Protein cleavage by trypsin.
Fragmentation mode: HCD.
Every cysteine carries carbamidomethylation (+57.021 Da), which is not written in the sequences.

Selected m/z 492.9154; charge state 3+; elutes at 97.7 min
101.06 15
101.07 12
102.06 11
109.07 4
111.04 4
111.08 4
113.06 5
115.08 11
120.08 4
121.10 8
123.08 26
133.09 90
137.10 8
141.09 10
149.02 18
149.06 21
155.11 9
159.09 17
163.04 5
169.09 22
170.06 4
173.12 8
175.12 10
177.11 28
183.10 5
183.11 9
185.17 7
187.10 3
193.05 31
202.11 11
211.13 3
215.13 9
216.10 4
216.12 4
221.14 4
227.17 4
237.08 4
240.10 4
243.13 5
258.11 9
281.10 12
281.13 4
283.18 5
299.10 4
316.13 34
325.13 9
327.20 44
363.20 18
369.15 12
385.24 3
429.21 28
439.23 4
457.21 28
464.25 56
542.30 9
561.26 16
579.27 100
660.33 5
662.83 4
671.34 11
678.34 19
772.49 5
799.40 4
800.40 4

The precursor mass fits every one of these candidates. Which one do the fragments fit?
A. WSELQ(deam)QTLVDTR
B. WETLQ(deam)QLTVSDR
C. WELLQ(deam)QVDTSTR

C, i.e. WELLQ(deam)QVDTSTR.

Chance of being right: 90%
Alternatives: WELLQQ(deam)VDTSTR [10%]
Ions assigned for the first candidate: 101.07 (Imm-Q); 102.06 (Imm-E); 159.09 (Imm-W); 175.12 (y1); 281.13 (y5-H2O++); 316.13 (b2); 363.20 (y3); 429.21 (b3); 464.25 (y4); 542.30 (b4); 561.26 (y5-H2O); 579.27 (y5); 660.33 (y6-H2O); 671.34 (b5); 678.34 (y6); 799.40 (b6); 800.40 (b6 isotope)